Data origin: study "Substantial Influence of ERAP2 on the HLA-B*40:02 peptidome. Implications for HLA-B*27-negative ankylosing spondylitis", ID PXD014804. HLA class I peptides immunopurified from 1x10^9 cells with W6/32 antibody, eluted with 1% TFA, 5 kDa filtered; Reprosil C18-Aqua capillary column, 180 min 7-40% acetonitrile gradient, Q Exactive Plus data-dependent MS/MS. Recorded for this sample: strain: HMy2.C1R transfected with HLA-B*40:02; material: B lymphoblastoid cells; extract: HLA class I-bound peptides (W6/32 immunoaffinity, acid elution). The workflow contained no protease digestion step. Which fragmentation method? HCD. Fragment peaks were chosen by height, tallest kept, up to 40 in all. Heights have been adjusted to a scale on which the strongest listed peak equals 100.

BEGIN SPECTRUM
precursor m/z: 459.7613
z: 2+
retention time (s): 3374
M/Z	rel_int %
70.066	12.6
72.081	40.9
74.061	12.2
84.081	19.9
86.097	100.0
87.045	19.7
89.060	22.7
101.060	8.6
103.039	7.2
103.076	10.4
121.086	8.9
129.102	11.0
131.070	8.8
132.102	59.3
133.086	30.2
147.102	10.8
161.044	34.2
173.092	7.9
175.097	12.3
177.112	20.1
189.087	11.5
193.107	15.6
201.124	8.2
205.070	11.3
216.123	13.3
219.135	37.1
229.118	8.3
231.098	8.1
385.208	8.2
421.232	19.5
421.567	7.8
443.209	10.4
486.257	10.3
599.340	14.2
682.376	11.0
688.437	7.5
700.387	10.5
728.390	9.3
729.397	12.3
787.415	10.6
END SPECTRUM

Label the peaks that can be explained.
132.10: y1
219.14: y2
486.26: b4
599.34: b5
700.39: b6
787.42: b7
201.12: y2-H2O
682.38: b6-H2O
385.21: b7-H2O 2+
189.09: TS internal
229.12: EV internal
72.08: V immonium
74.06: T immonium
84.08: K-NH3 immonium
86.10: L/I immonium

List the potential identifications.
KEVEITSL
P(correct): 0.85
Other contenders: KDEIITSL (prob. 0.10)
The fragments do not clearly separate these candidates.

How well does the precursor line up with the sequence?
m/z (calc) = 459.7608; error = +1.2 ppm.

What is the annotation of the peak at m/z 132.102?
The signal at m/z 132.102 corresponds to y1, namely the last residue (L), charge 1+.

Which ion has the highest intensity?
It is L/I immonium at m/z 86.097: the immonium ion of leucine or isoleucine.